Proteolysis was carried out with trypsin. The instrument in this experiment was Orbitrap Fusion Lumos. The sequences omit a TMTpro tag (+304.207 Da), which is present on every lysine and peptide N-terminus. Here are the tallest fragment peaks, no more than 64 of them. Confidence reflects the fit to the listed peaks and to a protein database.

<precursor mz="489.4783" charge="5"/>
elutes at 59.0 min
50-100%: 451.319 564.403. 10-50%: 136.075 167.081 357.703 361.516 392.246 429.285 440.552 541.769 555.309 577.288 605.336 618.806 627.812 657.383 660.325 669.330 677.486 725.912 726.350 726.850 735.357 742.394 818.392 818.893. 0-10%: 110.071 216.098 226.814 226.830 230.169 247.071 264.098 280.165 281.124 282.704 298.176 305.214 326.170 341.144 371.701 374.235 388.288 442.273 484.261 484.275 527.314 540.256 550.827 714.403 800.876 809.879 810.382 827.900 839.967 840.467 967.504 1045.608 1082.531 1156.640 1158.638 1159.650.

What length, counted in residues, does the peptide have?
It contains 16 residues.

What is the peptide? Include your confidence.
- HYHPQDATTNPSLLLK [secure, 99%]

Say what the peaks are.
451.319 = y_1 +K; 564.403 = y_2 +L; 282.704 = y_2++; 677.486 = y_3 +L; 442.273 = b_1 +H; 605.336 = b_2 +Y; 742.394 = b_3 +H; 371.701 = b_3++; 967.504 = b_5 +PQ; 484.261 = b_5++; 1082.531 = b_6 +D; 541.769 = b_6++; 361.516 = b_6+++; 577.288 = b_7++ +A; 627.812 = b_8++ +T; 735.357 = b_10++ +TN; 618.806 = b_8-H2O++; 669.330 = b_9-H2O++; 726.350 = b_10-H2O++; 726.850 = b_10-NH3++; 818.392 = b_12-H2O++; 818.893 = b_12-NH3++; 714.403 = a_3; 216.098 = internal-TN; 280.165 = internal-PSL-H2O; 298.176 = internal-PSL; 341.144 = internal-PQD; 110.071 = Imm-H; 136.075 = Imm-Y; 305.214 = whole tag

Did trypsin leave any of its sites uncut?
No, none.

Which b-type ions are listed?
b1, b2, b3, b5, b6, b7, b8 and b10.